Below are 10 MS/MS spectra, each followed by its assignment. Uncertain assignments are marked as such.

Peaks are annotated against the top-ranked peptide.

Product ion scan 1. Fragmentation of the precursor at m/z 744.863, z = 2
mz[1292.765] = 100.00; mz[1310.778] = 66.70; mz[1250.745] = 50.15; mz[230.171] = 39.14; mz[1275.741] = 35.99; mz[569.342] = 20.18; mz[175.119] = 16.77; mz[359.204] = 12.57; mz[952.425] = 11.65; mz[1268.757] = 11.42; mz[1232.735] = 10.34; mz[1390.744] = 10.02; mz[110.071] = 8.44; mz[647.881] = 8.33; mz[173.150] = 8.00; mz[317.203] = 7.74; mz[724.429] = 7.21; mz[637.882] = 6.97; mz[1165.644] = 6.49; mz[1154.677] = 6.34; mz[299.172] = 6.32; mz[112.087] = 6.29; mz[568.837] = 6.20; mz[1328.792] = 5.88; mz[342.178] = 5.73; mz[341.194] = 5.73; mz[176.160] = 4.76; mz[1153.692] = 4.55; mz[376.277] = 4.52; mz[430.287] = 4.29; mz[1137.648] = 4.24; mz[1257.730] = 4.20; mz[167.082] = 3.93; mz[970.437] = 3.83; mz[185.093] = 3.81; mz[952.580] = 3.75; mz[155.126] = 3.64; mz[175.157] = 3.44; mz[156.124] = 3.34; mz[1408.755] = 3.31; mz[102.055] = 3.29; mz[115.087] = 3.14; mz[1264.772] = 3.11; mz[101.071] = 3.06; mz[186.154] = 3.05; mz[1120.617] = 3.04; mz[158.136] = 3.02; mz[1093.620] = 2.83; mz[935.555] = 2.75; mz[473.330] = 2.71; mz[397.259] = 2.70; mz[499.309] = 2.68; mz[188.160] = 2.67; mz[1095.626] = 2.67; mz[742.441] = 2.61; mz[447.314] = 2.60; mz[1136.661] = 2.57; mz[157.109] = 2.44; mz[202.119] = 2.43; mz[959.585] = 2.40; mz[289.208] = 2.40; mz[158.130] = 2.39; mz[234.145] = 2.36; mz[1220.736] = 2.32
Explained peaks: {"y1 +R": 175.119, "y3 +PS": 359.204, "y5 +PL": 569.342, "b1 +[TMT6plex]-S": 317.203, "b2 +L": 430.287, "y1-18": 157.109, "y3-18": 341.194, "y3-17": 342.178, "b3-98": 499.309, "a1": 289.208, "immonium R-17": 112.087, "tag ion": 230.171}
ID: [TMT6plex]-SLS[Phospho]RS[Phospho]PLPSR - fairly high, 90%
Elemental formula: C54[13C]4H104N17[15N]O23P2; Monoisotopic mass: 1487.7102 Da; Intensity explained: 21%; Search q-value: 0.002; Protein's organism: Homo sapiens

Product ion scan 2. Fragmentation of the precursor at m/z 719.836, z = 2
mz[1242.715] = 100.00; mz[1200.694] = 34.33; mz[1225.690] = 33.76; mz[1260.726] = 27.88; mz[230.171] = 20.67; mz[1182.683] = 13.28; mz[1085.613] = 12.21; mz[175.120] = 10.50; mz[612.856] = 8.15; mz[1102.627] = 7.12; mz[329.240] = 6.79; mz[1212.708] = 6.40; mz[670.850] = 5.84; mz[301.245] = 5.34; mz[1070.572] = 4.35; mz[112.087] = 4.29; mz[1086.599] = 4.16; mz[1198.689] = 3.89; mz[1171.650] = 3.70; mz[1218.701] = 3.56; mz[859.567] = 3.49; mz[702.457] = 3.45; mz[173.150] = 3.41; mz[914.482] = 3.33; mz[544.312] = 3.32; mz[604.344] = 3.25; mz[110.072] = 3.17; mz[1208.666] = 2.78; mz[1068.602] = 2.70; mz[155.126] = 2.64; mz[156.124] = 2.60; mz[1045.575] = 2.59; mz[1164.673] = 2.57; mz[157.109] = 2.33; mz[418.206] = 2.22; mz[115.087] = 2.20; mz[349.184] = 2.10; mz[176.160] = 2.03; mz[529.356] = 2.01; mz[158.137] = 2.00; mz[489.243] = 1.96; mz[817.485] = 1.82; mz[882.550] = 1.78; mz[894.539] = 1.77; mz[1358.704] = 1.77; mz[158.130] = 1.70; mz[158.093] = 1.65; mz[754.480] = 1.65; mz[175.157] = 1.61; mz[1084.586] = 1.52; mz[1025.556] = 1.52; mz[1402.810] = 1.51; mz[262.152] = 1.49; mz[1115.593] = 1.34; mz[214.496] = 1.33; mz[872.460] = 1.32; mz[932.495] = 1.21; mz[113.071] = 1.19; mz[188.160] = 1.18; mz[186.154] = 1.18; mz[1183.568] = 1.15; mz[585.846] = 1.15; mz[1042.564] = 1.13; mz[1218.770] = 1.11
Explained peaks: {"y1 +R": 175.120, "y2 +S": 262.152, "y3 +S": 349.184, "b1 +[TMT6plex]-V": 329.240, "b3 +TV": 529.356, "y1-18": 157.109, "y1-17": 158.093, "y4-98": 418.206, "y5-98": 489.243, "b5-98": 754.480, "a1": 301.245, "parent-98^2": 670.850, "immonium R-17": 112.087, "tag ion": 230.171}
ID: [TMT6plex]-VTVS[Phospho]RAS[Phospho]SSR - medium, 80%; or [TMT6plex]-VTVS[Phospho]RASS[Phospho]SR - very low, 5%
Protein's organism: Homo sapiens

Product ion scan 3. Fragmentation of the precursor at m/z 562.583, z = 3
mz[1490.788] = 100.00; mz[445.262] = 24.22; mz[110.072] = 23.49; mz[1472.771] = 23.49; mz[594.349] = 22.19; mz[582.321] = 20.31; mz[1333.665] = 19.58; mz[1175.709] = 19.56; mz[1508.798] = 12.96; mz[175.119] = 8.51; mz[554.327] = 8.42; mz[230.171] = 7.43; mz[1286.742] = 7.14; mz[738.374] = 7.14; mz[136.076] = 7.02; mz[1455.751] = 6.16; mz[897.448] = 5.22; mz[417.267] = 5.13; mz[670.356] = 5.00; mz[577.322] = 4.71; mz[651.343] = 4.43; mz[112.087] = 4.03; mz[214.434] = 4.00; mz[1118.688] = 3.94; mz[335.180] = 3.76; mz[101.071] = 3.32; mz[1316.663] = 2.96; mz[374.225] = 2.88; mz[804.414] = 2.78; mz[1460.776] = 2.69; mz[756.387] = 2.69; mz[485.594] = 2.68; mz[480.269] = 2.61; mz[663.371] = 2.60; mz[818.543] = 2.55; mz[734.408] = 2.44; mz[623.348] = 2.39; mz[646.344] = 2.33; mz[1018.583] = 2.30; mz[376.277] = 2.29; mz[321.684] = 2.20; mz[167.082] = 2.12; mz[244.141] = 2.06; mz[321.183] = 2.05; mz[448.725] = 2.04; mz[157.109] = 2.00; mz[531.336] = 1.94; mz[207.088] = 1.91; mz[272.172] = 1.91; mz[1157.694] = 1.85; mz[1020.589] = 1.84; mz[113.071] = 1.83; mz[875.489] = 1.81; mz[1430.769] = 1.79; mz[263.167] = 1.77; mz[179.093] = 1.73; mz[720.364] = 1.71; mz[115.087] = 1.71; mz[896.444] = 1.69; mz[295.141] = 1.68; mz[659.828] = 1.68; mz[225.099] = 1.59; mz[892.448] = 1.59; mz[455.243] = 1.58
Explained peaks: {"y1 +R": 175.119, "b2 +[TMT6plex]-SG": 374.225, "b3 +A": 445.262, "b4 +H": 582.321, "b5^2 +S": 335.180, "b6 +S": 756.387, "y1-18": 157.109, "y2-98": 244.141, "y5-98": 594.349, "b5-18": 651.343, "b6-18": 738.374, "b8-98": 896.444, "b8-98^2": 448.725, "a3": 417.267, "a4": 554.327, "immonium H": 110.072, "immonium R-17": 112.087, "tag ion": 230.171}
ID: [TMT6plex]-SGAHSSAS[Phospho]PPRS[Phospho]R - high, 98%
Elemental formula: C59[13C]4H107N22[15N]O27P2; Monoisotopic mass: 1684.7287 Da; Intensity explained: 35%; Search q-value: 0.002; Protein's organism: Homo sapiens

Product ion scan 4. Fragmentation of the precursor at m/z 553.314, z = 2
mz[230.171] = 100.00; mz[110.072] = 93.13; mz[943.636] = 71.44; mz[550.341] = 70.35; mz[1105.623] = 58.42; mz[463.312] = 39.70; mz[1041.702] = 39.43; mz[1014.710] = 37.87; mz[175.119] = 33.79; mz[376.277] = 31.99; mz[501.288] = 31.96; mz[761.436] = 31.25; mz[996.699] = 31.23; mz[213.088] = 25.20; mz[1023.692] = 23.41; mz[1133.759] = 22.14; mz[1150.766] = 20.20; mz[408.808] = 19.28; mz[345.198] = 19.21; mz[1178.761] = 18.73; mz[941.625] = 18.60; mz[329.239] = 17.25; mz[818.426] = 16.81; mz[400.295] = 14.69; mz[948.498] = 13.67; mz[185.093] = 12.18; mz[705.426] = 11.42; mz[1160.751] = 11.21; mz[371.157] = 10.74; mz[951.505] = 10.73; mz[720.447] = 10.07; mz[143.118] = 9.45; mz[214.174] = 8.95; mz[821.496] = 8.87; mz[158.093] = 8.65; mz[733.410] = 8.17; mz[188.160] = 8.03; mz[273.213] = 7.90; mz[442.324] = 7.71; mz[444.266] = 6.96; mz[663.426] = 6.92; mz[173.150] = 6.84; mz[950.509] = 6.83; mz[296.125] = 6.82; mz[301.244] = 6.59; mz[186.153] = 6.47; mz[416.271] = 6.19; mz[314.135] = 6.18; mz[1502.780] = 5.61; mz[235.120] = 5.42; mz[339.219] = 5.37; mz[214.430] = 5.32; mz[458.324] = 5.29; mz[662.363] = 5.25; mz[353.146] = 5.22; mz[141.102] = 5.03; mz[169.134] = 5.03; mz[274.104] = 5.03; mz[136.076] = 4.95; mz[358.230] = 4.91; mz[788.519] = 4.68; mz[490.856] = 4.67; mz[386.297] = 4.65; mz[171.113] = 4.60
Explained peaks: {"y1 +R": 175.119, "y6": 662.363, "y7 +V": 761.436, "b1 +[TMT6plex]-D": 345.198, "b2 +V": 444.266, "b3 +G": 501.288, "b6 +PYG": 818.426, "y1-17": 158.093, "a2": 416.271, "parent": 1105.623, "immonium Y": 136.076, "tag ion": 230.171}
ID: [TMT6plex]-DVGPYGIR - fairly high, 90%
Elemental formula: C47[13C]4H81N12[15N]O14; Monoisotopic mass: 1104.6130 Da; Intensity explained: 28%; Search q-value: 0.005; Protein's organism: Homo sapiens

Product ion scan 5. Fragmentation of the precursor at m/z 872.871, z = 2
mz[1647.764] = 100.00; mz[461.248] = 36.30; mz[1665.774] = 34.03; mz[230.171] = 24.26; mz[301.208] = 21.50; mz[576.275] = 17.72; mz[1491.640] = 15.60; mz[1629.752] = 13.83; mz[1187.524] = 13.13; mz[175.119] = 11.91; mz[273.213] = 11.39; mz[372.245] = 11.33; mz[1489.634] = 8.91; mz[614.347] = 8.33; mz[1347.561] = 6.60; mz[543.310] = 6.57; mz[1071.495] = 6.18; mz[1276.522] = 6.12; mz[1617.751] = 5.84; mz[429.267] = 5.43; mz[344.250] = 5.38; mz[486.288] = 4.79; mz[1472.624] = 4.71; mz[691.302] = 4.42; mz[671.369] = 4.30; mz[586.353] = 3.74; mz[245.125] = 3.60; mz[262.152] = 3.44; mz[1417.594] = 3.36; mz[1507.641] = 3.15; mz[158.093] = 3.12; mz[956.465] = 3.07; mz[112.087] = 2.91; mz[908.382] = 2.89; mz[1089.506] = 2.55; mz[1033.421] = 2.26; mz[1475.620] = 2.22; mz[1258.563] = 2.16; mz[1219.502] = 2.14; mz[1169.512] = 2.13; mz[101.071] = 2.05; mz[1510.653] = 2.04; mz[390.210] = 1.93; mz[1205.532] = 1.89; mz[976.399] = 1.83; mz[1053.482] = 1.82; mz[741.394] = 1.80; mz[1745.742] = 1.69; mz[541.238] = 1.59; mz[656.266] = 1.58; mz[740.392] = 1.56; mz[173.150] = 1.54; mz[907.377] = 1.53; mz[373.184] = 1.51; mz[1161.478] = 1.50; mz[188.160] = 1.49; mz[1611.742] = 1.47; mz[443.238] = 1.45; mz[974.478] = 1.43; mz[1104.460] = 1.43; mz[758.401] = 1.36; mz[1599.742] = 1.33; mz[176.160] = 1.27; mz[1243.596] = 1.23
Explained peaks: {"y1 +R": 175.119, "y2 +S": 262.152, "y3 +Q": 390.210, "y4 +A": 461.248, "y5 +D": 576.275, "y6 +D": 691.302, "y8 +SE": 907.377, "b1 +[TMT6plex]-A": 301.208, "b2 +A": 372.245, "b3 +G": 429.267, "b4 +G": 486.288, "b5 +G": 543.310, "b6 +A": 614.347, "b7 +G": 671.369, "y1-17": 158.093, "y2-17": 245.125, "y3-17": 373.184, "y4-18": 443.238, "y9-98": 976.399, "y10-98": 1033.421, "y11-98": 1104.460, "y12-98": 1161.478, "b8-98": 740.392, "b10-98": 956.465, "b11-98": 1071.495, "a1": 273.213, "a2": 344.250, "a6": 586.353, "immonium Q": 101.071, "immonium R-17": 112.087, "tag ion": 230.171}
ID: [TMT6plex]-AAGGGAGS[Phospho]SEDDAQSR - medium, 65%; or [TMT6plex]-AAGGGAGSS[Phospho]EDDAQSR - very low, 35%
Protein's organism: Homo sapiens

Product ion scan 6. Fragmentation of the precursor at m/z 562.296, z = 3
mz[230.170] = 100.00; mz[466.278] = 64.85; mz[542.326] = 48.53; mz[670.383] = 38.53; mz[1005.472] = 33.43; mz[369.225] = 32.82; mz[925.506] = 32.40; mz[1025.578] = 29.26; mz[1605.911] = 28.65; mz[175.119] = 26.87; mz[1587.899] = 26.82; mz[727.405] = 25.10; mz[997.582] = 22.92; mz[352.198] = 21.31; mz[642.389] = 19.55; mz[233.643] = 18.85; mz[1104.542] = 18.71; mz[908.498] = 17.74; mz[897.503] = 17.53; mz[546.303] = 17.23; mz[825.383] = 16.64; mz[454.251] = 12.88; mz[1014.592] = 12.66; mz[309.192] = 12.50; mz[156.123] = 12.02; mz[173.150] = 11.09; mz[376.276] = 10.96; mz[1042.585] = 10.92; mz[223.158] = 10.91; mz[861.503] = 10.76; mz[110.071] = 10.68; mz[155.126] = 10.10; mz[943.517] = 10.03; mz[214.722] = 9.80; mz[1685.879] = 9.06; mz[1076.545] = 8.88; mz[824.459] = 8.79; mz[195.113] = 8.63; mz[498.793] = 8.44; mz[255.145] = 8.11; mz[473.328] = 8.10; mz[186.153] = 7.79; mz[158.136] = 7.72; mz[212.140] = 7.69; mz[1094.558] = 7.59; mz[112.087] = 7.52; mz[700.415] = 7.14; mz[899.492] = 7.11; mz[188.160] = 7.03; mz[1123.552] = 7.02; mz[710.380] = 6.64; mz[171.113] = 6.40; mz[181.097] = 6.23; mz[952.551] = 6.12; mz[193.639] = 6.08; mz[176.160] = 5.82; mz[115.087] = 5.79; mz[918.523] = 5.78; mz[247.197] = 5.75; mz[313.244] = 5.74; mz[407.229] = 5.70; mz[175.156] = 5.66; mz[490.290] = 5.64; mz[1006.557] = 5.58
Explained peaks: {"y1 +R": 175.119, "y3 +PP": 369.225, "y4 +P": 466.278, "y4^2": 233.643, "b1^2 +[TMT6plex]-R": 193.639, "b5": 825.383, "y2-17": 255.145, "y3-17": 352.198, "y5-17": 546.303, "b3-98": 542.326, "b4-98": 670.383, "b5-98": 727.405, "b6-98": 824.459, "b7-98": 925.506, "b7-18": 1005.472, "b8-18": 1104.542, "internal-PP": 195.113, "immonium R-17": 112.087, "tag ion": 230.170}
ID: [TMT6plex]-RSS[Phospho]QGPTVPPPPR - medium, 70%; or [TMT6plex]-RS[Phospho]SQGPTVPPPPR - very low, 25%
Protein's organism: Homo sapiens

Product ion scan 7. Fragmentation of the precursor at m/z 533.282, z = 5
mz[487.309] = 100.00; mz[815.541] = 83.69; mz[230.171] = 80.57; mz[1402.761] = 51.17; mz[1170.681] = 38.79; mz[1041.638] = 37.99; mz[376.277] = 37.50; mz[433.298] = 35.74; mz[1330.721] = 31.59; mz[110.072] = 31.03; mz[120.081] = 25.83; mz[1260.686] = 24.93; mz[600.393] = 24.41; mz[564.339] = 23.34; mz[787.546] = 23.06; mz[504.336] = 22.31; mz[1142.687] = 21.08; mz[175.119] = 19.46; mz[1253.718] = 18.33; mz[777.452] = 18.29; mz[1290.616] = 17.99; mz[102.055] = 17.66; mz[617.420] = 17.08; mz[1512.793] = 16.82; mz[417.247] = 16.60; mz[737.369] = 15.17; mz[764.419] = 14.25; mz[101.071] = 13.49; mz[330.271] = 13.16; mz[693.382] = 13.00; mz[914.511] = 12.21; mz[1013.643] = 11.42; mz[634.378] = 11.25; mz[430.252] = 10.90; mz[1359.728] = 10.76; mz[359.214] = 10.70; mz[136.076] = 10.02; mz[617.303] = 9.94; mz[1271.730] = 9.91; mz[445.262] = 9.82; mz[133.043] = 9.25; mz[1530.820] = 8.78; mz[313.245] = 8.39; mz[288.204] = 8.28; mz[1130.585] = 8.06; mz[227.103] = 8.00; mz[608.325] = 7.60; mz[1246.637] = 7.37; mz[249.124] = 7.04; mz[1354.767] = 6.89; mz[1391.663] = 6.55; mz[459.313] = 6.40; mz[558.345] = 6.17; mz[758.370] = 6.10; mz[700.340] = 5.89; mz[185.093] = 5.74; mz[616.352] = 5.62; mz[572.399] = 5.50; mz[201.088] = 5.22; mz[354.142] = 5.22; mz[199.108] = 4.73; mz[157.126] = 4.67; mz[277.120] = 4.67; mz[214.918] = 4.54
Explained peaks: {"y1 +K[TMT6plex]": 376.277, "y2 +Q": 504.336, "y3 +L": 617.420, "y4 +C[Carbamidomethyl]": 777.452, "y5 +H": 914.511, "y7 +SE": 1130.585, "y8 +C[Carbamidomethyl]": 1290.616, "y9 +T": 1391.663, "b1 +[TMT6plex]-E": 359.214, "b3 +VK[TMT6plex]": 815.541, "b5 +PE": 1041.638, "b6 +E": 1170.681, "b7 +T": 1271.730, "y2-17": 487.309, "y3-17": 600.393, "b7-18": 1253.718, "b8-18": 1354.767, "a3": 787.546, "a5": 1013.643, "a6": 1142.687, "internal-PE-28": 199.108, "internal-PE": 227.103, "internal-SEH": 354.142, "immonium Q": 101.071, "immonium E": 102.055, "immonium H": 110.072, "immonium C(cam)": 133.043, "tag ion": 230.171}
ID: [TMT6plex]-EVK[TMT6plex]PEETTC[Carbamidomethyl]SEHC[Carbamidomethyl]LQK[TMT6plex] - high, 99%
Elemental formula: C104[13C]12H191N26[15N]3O37S2; Monoisotopic mass: 2661.3711 Da; Intensity explained: 60%; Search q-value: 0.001; Protein's organism: Homo sapiens

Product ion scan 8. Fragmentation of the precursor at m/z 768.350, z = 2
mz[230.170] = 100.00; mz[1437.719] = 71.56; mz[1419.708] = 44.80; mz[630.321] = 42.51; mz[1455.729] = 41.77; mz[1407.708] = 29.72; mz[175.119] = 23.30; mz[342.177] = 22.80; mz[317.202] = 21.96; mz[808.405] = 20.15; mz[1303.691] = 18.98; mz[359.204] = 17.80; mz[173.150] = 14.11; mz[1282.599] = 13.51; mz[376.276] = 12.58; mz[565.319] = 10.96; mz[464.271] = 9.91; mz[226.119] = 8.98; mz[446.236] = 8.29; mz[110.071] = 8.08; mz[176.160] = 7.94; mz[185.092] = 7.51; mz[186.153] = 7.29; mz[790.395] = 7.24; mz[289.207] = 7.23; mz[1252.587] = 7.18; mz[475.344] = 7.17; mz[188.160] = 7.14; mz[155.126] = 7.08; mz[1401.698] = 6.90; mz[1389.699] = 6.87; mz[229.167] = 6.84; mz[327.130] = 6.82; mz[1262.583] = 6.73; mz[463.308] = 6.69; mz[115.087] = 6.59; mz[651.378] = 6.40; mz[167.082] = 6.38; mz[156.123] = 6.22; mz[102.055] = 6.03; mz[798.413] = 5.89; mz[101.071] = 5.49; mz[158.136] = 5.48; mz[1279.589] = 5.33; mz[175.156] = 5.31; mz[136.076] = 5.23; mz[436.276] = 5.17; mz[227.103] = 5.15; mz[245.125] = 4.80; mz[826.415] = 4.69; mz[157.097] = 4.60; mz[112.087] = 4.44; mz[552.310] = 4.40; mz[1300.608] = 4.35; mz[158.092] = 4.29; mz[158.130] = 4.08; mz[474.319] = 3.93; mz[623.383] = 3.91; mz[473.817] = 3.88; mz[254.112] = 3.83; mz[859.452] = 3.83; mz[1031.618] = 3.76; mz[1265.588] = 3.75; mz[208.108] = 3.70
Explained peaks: {"y1 +R": 175.119, "y3 +PS": 359.204, "y4 +S": 446.236, "y6 +PS": 630.321, "b1 +[TMT6plex]-S": 317.202, "b2 +F": 464.271, "b3 +T": 565.319, "y1-17": 158.092, "y2-17": 245.125, "y3-17": 342.177, "b6-98": 808.405, "a1": 289.207, "a2": 436.276, "immonium R-17": 112.087, "tag ion": 230.170}
ID: [TMT6plex]-SFTSSS[Phospho]PSSPSR - low, 50%; or [TMT6plex]-SFTS[Phospho]SSPSSPSR - very low, 30%; or [TMT6plex]-SFTSS[Phospho]SPSSPSR - very low, 20%
Protein's organism: Homo sapiens

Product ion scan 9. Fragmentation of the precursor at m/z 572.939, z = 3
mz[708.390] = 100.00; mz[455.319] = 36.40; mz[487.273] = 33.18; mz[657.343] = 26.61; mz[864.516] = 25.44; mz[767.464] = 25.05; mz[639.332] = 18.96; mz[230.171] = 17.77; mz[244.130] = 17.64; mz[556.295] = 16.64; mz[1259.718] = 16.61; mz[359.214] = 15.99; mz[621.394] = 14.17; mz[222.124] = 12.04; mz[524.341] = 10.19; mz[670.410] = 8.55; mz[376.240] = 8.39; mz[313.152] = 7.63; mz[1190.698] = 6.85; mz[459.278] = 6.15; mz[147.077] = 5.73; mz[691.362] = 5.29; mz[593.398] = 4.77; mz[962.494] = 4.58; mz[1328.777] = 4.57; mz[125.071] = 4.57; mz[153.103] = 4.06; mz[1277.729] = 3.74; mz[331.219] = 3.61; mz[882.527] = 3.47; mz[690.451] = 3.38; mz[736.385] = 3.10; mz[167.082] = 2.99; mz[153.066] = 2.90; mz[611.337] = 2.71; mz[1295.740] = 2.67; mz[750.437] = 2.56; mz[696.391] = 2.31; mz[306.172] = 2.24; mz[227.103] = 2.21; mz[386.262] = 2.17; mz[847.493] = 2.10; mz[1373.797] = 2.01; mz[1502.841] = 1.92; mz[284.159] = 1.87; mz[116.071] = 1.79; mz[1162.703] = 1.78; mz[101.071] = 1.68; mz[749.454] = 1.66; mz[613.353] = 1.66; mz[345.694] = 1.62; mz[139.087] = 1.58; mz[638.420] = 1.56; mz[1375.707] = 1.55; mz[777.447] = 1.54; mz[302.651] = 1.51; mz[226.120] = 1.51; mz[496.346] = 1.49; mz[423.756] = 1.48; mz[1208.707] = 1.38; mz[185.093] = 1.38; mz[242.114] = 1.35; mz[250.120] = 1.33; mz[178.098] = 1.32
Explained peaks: {"y1 +Q": 147.077, "y2 +P": 244.130, "y6": 962.494, "b1 +[TMT6plex]-E": 359.214, "b2 +Q": 487.273, "y2-18": 226.120, "y2-17": 227.103, "y3-98": 313.152, "y4-98": 670.410, "y5-98": 767.464, "y6-98": 864.516, "b3-98": 556.295, "b4-98": 657.343, "b7-98": 1208.707, "b8-98": 1375.707, "a1": 331.219, "a2": 459.278, "immonium Q": 101.071, "tag ion": 230.171}
ID: [TMT6plex]-EQS[Phospho]TPPK[TMT6plex]S[Phospho]PQ - low, 50%; or [TMT6plex]-EQST[Phospho]PPK[TMT6plex]S[Phospho]PQ - low, 50%
Protein's organism: Homo sapiens

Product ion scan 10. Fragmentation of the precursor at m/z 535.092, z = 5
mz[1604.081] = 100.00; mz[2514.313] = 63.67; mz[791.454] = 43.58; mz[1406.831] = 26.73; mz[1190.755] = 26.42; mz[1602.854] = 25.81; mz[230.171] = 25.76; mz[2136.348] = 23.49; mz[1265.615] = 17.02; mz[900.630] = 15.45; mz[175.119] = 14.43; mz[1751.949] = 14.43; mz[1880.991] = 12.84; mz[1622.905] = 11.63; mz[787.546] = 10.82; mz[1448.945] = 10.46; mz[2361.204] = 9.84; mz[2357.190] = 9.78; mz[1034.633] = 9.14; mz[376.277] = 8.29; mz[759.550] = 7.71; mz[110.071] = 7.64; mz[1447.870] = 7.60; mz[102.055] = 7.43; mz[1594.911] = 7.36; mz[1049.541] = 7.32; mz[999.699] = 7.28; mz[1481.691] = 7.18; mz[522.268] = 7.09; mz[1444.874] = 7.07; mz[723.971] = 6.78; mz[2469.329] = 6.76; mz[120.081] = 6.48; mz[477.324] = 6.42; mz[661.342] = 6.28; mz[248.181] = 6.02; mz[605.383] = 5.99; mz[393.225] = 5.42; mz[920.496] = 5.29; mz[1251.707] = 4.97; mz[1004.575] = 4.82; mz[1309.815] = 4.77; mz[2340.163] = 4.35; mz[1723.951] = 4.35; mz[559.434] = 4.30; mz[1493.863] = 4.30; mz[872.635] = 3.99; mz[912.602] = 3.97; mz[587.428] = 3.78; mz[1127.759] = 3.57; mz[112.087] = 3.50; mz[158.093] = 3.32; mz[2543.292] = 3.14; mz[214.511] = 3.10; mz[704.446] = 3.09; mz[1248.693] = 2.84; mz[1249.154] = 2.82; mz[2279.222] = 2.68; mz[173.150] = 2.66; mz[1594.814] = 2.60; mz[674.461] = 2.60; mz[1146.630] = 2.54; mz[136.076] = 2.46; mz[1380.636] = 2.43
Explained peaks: {"y1 +R": 175.119, "y3 +AF": 393.225, "y4 +E": 522.268, "y7 +RLE": 920.496, "b13": 1751.949, "b17": 2279.222, "y1-17": 158.093, "a13": 1723.951, "immonium E": 102.055, "immonium H": 110.071, "immonium R-17": 112.087, "immonium F": 120.081, "tag ion": 230.171}
ID: [TMT6plex]-MLPPAHHQAFVRHRLEEAFR - low, 60%

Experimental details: Sample origin: Homo sapiens. Proteolysis was carried out with trypsin. Run on Q Exactive HF-X. Note that fragments of known charge are reported as if singly charged.